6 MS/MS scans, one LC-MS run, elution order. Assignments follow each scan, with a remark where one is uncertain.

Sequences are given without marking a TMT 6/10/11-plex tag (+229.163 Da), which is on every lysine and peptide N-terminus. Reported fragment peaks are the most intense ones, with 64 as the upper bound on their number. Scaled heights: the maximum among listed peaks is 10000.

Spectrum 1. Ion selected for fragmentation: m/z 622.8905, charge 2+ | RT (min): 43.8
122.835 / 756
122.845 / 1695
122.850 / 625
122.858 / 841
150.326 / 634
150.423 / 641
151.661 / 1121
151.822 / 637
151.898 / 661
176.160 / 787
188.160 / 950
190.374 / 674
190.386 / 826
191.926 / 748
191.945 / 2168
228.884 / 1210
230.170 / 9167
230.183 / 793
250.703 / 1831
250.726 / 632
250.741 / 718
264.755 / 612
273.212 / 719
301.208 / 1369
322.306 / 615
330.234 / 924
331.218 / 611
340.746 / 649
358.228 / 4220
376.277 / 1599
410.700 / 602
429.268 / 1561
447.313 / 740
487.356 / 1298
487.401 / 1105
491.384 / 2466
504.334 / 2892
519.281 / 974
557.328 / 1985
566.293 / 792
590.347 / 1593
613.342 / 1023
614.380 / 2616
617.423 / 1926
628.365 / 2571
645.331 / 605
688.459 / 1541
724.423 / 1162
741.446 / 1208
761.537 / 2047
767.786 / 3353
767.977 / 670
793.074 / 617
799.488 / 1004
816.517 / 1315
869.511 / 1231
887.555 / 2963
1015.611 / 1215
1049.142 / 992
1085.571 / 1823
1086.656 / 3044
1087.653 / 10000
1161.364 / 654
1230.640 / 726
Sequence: QAQALGAK
Confidence: 99%
Molecular formula: C49[13C]8H99N13[15N]2O15; Calculated mass: 1243.7654 Da; Precursor mass error: +0.8 ppm; Explained intensity: 41%; Measured neutral mass: 1243.766 Da
Fragment matches:
230.17 → intact tag
358.23 → b1
887.56 → y7
504.33 → y3
614.38 → precursor-NH3++
628.37 → b4
557.33 → b3
617.42 → y4
376.28 → y1
429.27 → b2
688.46 → y5
816.52 → y6
869.51 → b7
741.45 → b5
724.42 → b5-NH3
799.49 → y6-NH3
330.23 → a1
447.31 → y2

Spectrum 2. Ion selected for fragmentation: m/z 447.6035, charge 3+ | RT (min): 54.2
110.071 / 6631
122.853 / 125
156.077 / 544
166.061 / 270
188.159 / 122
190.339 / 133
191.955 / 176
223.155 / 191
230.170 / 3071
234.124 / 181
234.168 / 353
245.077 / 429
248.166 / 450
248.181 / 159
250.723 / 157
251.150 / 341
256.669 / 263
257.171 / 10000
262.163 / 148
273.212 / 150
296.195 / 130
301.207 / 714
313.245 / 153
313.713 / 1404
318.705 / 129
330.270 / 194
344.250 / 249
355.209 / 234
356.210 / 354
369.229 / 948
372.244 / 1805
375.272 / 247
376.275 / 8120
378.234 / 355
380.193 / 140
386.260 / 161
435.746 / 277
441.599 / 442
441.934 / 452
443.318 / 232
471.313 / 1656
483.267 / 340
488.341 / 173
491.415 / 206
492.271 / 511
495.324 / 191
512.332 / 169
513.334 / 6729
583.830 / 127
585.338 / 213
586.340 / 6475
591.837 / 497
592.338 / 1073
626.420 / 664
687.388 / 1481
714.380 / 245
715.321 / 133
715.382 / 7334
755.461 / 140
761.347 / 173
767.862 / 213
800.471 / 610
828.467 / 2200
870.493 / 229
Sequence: AAVDELHK
Confidence: 99%
Molecular formula: C54[13C]8H103N13[15N]2O17; Calculated mass: 1339.7865 Da; Precursor mass error: +1.6 ppm; Explained intensity: 88%; Measured neutral mass: 1339.789 Da
Fragment matches:
257.17 → y2++
376.28 → y1
715.38 → b5
513.33 → y2
110.07 → immonium H
586.34 → b4
230.17 → intact tag
828.47 → b6
372.24 → b2
471.31 → b3
687.39 → a5
313.71 → y3++
369.23 → y4-H2O++
301.21 → b1
626.42 → y3
800.47 → a6
441.93 → precursor-H2O+++ 13C
441.60 → precursor-H2O+++
245.08 → int. DE
378.23 → y4++
251.15 → int. LH
483.27 → b7++
435.75 → y5++
344.25 → a2
443.32 → a3
870.49 → y5
223.16 → int. LH-CO
495.32 → y2-H2O
273.21 → a1
755.46 → y4
380.19 → int. ELH

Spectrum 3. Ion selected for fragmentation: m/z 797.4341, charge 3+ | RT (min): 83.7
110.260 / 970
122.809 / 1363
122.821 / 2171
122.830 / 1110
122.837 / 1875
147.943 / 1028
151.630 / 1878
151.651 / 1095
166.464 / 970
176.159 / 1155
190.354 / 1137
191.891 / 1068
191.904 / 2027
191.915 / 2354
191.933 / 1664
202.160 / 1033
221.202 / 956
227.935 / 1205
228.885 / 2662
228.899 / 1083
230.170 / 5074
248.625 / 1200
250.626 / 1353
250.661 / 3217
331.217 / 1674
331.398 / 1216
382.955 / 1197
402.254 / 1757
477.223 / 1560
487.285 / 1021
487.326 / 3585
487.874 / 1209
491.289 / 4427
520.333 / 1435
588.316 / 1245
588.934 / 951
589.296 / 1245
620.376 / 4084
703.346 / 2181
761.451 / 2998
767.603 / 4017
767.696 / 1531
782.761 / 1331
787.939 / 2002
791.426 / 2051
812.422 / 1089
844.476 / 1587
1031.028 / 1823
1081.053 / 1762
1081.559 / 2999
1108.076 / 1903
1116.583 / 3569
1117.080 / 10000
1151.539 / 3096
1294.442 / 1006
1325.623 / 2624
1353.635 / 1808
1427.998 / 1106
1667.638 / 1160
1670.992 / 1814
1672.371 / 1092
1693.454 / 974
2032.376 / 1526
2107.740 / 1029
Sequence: TAGEDIYGDKNFTSGK
Confidence: 90%
Molecular formula: C97[13C]12H171N22[15N]3O34; Calculated mass: 2389.2734 Da; Precursor mass error: +3.0 ppm; Explained intensity: 21%; Measured neutral mass: 2389.280 Da
Fragment matches:
230.17 → intact tag
620.38 → y7++
1151.54 → b9
703.35 → b5
791.43 → precursor-H2O+++
787.94 → y10++
402.25 → b2
331.22 → b1
844.48 → y11++
520.33 → y3
588.32 → b4

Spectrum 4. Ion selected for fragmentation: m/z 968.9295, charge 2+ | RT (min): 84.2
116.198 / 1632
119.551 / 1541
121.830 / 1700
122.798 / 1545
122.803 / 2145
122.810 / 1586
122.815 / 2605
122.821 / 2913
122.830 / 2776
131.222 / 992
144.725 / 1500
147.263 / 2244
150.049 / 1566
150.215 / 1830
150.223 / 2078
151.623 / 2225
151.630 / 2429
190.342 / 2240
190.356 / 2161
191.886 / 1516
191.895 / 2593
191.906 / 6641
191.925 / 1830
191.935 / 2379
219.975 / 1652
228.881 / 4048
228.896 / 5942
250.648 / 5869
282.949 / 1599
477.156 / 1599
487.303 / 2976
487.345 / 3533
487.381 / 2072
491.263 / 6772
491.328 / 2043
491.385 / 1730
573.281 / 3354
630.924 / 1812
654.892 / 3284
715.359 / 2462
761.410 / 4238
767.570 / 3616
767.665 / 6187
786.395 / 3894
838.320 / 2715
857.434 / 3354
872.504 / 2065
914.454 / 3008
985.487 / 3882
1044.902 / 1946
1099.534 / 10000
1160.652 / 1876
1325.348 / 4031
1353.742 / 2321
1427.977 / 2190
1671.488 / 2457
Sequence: DNNAAAAGANPAAGMGGM(+15.99)M
Confidence: 50%
Close rivals: DNNAAAAGANPAAGM(+15.99)GGMM [35%]
The peaks do not settle the modification site.
Measured neutral mass: 1935.844 Da
Fragment matches, assuming the first:
1099.53 → b10
786.40 → b6
985.49 → b9
573.28 → b3
857.43 → b7
914.45 → b8
838.32 → y9
715.36 → b5

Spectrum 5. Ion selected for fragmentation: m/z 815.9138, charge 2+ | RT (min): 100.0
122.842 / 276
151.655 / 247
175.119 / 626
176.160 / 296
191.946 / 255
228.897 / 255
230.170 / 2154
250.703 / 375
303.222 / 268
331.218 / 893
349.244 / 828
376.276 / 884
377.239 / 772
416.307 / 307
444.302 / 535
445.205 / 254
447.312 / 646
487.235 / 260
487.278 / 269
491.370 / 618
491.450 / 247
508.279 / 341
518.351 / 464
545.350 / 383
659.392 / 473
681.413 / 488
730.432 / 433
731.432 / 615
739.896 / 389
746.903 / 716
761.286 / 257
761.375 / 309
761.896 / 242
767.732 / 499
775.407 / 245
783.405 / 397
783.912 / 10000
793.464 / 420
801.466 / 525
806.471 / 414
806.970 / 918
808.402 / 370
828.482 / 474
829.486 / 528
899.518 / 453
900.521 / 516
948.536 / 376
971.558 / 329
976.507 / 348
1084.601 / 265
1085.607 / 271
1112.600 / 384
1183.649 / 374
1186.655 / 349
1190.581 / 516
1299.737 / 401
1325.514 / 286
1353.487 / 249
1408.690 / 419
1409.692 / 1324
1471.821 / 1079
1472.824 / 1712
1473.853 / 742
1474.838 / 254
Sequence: FMM(+15.99)GSLGTVTGER
Confidence: 85%
Molecular formula: C66[13C]4H116N17[15N]O22S2; Calculated mass: 1629.8058 Da; Precursor mass error: +4.5 ppm; Explained intensity: 38%; Measured neutral mass: 1629.813 Da
Fragment matches:
783.91 → precursor-CH4SO++
230.17 → intact tag
349.24 → a1
377.24 → b1
175.12 → y1
1190.58 → y12-CH4SO
976.51 → y10
508.28 → b2
445.21 → y4-NH3

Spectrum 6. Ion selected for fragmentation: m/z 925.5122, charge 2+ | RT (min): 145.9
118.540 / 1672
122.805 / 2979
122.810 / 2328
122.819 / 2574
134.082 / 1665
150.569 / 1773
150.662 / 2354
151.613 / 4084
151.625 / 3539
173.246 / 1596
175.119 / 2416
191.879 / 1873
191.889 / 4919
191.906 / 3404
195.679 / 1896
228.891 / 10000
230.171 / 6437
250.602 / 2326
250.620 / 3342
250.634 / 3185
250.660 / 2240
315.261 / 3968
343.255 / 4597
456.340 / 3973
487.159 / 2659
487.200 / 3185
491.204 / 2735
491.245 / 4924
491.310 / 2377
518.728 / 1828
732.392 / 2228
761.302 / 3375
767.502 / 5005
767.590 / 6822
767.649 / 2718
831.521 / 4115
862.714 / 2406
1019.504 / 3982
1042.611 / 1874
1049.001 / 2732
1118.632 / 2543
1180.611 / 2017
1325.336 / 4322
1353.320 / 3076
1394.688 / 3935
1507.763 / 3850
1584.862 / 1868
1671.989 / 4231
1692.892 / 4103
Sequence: ILFLDATDEELVSR
Confidence: 90%
Molecular formula: C80[13C]4H137N18[15N]O27; Calculated mass: 1849.0036 Da; Precursor mass error: +3.4 ppm; Explained intensity: 26%; Measured neutral mass: 1849.010 Da
Fragment matches:
230.17 → intact tag
343.26 → b1
831.52 → b5
1019.50 → y9
456.34 → b2
315.26 → a1
1394.69 → y12
1507.76 → y13
1118.63 → b8
175.12 → y1
732.39 → y6

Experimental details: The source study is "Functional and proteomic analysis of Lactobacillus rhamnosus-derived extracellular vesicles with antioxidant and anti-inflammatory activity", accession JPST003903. Sample source (organism): Lacticaseibacillus rhamnosus. The study compares the proteomes of naturally secreted extracellular vesicles (EVs) and artificially generated cell-derived vesicles (CDVs) from a water kefir isolate of Lactobacillus rhamnosus. The vesicle types were also compared in antioxidant and anti-inflammatory cell assays. Six samples were TMT 6-plex labelled and pooled into one LC-MS/MS run. The digesting enzyme was trypsin. The spectra were recorded with HCD fragmentation.